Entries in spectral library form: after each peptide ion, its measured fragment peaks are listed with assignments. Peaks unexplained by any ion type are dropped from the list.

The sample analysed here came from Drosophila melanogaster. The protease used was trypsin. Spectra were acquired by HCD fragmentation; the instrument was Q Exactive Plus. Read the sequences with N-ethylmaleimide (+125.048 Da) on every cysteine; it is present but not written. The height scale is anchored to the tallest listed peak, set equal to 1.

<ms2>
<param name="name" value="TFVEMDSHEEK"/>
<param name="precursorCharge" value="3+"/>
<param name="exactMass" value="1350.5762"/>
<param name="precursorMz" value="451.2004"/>
<data>
  <p x="101.108" abundance="0.015" label="immonium K"/>
  <p x="102.055" abundance="0.043" label="immonium E"/>
  <p x="104.053" abundance="0.032" label="immonium M"/>
  <p x="110.072" abundance="0.069" label="immonium H"/>
  <p x="120.081" abundance="0.258" label="immonium F"/>
  <p x="129.103" abundance="0.249" label="y1-H2O"/>
  <p x="130.087" abundance="0.170" label="y1-NH3"/>
  <p x="147.113" abundance="0.305" label="y1"/>
  <p x="201.124" abundance="0.275" label="internal VE-CO"/>
  <p x="219.149" abundance="0.125" label="internal FV-CO"/>
  <p x="221.129" abundance="1.000" label="a2"/>
  <p x="225.098" abundance="0.014" label="internal SH"/>
  <p x="229.119" abundance="0.259" label="internal VE"/>
  <p x="247.144" abundance="0.042" label="internal FV"/>
  <p x="249.124" abundance="0.232" label="b2"/>
  <p x="258.145" abundance="0.042" label="y2-H2O"/>
  <p x="267.109" abundance="0.014" label="internal HE"/>
  <p x="276.156" abundance="0.044" label="y2"/>
  <p x="315.148" abundance="0.058" label="y5++"/>
  <p x="372.662" abundance="0.021" label="y6++"/>
  <p x="376.187" abundance="0.013" label="internal FVE"/>
  <p x="387.186" abundance="0.034" label="y3-H2O"/>
  <p x="405.198" abundance="0.029" label="y3"/>
  <p x="417.517" abundance="0.014" label="y10+++"/>
  <p x="438.183" abundance="0.074" label="y7++"/>
  <p x="469.168" abundance="0.014" label="internal DSHE"/>
  <p x="493.698" abundance="0.235" label="y8-H2O++"/>
  <p x="502.703" abundance="0.092" label="y8++"/>
  <p x="542.258" abundance="0.033" label="y4"/>
  <p x="552.238" abundance="0.184" label="y9++"/>
  <p x="625.772" abundance="0.016" label="y10++"/>
  <p x="629.290" abundance="0.086" label="y5"/>
  <p x="726.306" abundance="0.014" label="y6-H2O"/>
  <p x="744.317" abundance="0.126" label="y6"/>
  <p x="857.345" abundance="0.017" label="y7-H2O"/>
  <p x="875.357" abundance="0.277" label="y7"/>
  <p x="986.390" abundance="0.036" label="y8-H2O"/>
  <p x="1004.399" abundance="0.146" label="y8"/>
</data>
</ms2>
Match probability: 0.99

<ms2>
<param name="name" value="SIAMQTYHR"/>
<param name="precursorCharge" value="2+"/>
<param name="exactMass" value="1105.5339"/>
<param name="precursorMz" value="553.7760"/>
<data>
  <p x="84.045" abundance="0.074" label="immonium Q-NH3"/>
  <p x="86.097" abundance="0.233" label="immonium L/I"/>
  <p x="101.071" abundance="0.065" label="immonium Q"/>
  <p x="104.053" abundance="0.033" label="immonium M"/>
  <p x="110.072" abundance="0.080" label="immonium H"/>
  <p x="136.076" abundance="0.095" label="immonium Y"/>
  <p x="173.129" abundance="1.000" label="a2"/>
  <p x="175.090" abundance="0.071" label="internal AM-CO"/>
  <p x="175.119" abundance="0.167" label="y1"/>
  <p x="185.128" abundance="0.070" label="internal IA"/>
  <p x="201.124" abundance="0.458" label="b2"/>
  <p x="203.085" abundance="0.044" label="internal AM"/>
  <p x="254.149" abundance="0.017" label="b3-H2O"/>
  <p x="260.107" abundance="0.023" label="internal MQ"/>
  <p x="272.161" abundance="0.297" label="b3"/>
  <p x="312.178" abundance="0.073" label="y2"/>
  <p x="344.164" abundance="0.024" label="y5-NH3++"/>
  <p x="352.678" abundance="0.030" label="y5++"/>
  <p x="403.202" abundance="0.020" label="b4"/>
  <p x="409.192" abundance="0.019" label="y6-H2O++"/>
  <p x="418.198" abundance="0.099" label="y6++"/>
  <p x="444.712" abundance="0.018" label="y7-H2O++"/>
  <p x="445.203" abundance="0.025" label="y7-NH3++"/>
  <p x="453.717" abundance="0.271" label="y7++"/>
  <p x="475.241" abundance="0.075" label="y3"/>
  <p x="510.255" abundance="0.041" label="y8++"/>
  <p x="576.289" abundance="0.197" label="y4"/>
  <p x="686.338" abundance="0.021" label="y5-H2O"/>
  <p x="687.324" abundance="0.028" label="y5-NH3"/>
  <p x="704.348" abundance="0.269" label="y5"/>
  <p x="835.388" abundance="0.198" label="y6"/>
  <p x="889.398" abundance="0.033" label="y7-NH3"/>
  <p x="906.425" abundance="0.532" label="y7"/>
</data>
</ms2>
Match probability: 0.99

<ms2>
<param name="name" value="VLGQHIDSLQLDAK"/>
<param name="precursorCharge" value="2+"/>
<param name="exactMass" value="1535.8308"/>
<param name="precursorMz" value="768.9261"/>
<data>
  <p x="110.072" abundance="0.298" label="immonium H"/>
  <p x="129.103" abundance="0.539" label="y1-H2O"/>
  <p x="130.087" abundance="0.236" label="y1-NH3"/>
  <p x="147.113" abundance="0.487" label="y1"/>
  <p x="185.165" abundance="0.530" label="a2"/>
  <p x="200.140" abundance="0.098" label="y2-H2O"/>
  <p x="201.124" abundance="0.116" label="y2-NH3"/>
  <p x="213.160" abundance="0.428" label="b2"/>
  <p x="218.150" abundance="1.000" label="y2"/>
  <p x="333.177" abundance="0.406" label="y3"/>
  <p x="398.240" abundance="0.098" label="b4"/>
  <p x="446.261" abundance="0.228" label="y4"/>
  <p x="507.305" abundance="0.145" label="a5"/>
  <p x="535.299" abundance="0.346" label="b5"/>
  <p x="570.307" abundance="0.561" label="y10++"/>
  <p x="574.320" abundance="0.119" label="y5"/>
  <p x="625.824" abundance="0.142" label="y11-NH3++"/>
  <p x="648.383" abundance="0.299" label="b6"/>
  <p x="662.847" abundance="0.957" label="y12++"/>
  <p x="719.390" abundance="0.387" label="y13++"/>
  <p x="759.921" abundance="0.152" label="p-H2O++"/>
  <p x="760.421" abundance="0.250" label="p-H2O++ 13C"/>
  <p x="763.417" abundance="0.109" label="b7"/>
  <p x="774.435" abundance="0.178" label="y7"/>
  <p x="889.463" abundance="0.589" label="y8"/>
  <p x="963.534" abundance="0.133" label="b9"/>
  <p x="1002.548" abundance="0.458" label="y9"/>
  <p x="1091.587" abundance="0.185" label="b10"/>
  <p x="1139.608" abundance="0.431" label="y10"/>
  <p x="1204.672" abundance="0.142" label="b11"/>
  <p x="1319.699" abundance="0.362" label="b12"/>
  <p x="1324.688" abundance="0.223" label="y12"/>
  <p x="1390.735" abundance="0.147" label="b13"/>
</data>
</ms2>
Match probability: 0.99

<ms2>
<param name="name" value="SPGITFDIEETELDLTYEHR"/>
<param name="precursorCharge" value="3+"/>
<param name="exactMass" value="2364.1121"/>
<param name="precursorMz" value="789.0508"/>
<data>
  <p x="175.119" abundance="0.555" label="y1"/>
  <p x="185.092" abundance="0.340" label="b2"/>
  <p x="242.114" abundance="0.793" label="b3"/>
  <p x="312.178" abundance="0.300" label="y2"/>
  <p x="327.203" abundance="0.628" label="a4"/>
  <p x="355.198" abundance="0.403" label="b4"/>
  <p x="364.150" abundance="0.181" label="internal TFD"/>
  <p x="438.235" abundance="0.251" label="b5-H2O"/>
  <p x="441.221" abundance="0.210" label="y3"/>
  <p x="604.284" abundance="0.480" label="y4"/>
  <p x="638.812" abundance="0.133" label="y10++"/>
  <p x="705.333" abundance="0.874" label="y5"/>
  <p x="718.339" abundance="0.167" label="b7"/>
  <p x="760.031" abundance="0.145" label="y19+++"/>
  <p x="783.048" abundance="0.134" label="p-H2O+++"/>
  <p x="813.411" abundance="0.131" label="b8-H2O"/>
  <p x="818.417" abundance="0.645" label="y6"/>
  <p x="824.391" abundance="0.147" label="y13++"/>
  <p x="831.424" abundance="0.334" label="b8"/>
  <p x="933.442" abundance="1.000" label="y7"/>
  <p x="955.446" abundance="0.328" label="y15++"/>
  <p x="960.467" abundance="0.228" label="b9"/>
  <p x="1005.971" abundance="0.748" label="y16++"/>
  <p x="1046.527" abundance="0.579" label="y8"/>
  <p x="1089.508" abundance="0.225" label="b10"/>
  <p x="1172.549" abundance="0.155" label="b11-H2O"/>
  <p x="1175.570" abundance="0.281" label="y9"/>
  <p x="1276.625" abundance="0.433" label="y10"/>
  <p x="1319.602" abundance="0.150" label="b12"/>
  <p x="1405.661" abundance="0.172" label="y11"/>
  <p x="1534.700" abundance="0.200" label="y12"/>
</data>
</ms2>
Match probability: 0.99